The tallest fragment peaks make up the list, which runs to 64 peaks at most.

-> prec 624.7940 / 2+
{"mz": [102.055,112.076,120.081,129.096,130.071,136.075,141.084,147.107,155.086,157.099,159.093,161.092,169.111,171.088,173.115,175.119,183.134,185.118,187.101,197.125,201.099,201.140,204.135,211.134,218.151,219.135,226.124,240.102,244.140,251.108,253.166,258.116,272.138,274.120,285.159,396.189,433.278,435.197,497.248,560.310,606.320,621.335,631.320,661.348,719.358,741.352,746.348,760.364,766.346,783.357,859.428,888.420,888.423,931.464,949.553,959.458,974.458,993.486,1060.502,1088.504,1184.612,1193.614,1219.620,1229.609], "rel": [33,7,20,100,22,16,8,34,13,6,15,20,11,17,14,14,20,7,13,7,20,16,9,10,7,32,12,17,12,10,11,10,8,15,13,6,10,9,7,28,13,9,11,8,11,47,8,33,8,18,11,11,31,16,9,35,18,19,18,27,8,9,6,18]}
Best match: DYRPVEQAEAA (99%)
Formula: C53H81N15O20
Explained intensity: 22%
Precursor neutral mass: 1247.573 Da
Identified fragments:
102.055 → imm E
136.075 → imm Y
161.092 → y2
435.197 → b3
631.320 → b5
760.364 → b6
888.420 → b7
931.464 → a8
959.458 → b8
1060.502 → a9
1088.504 → b9

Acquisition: Proteins were cut into peptides with trypsin.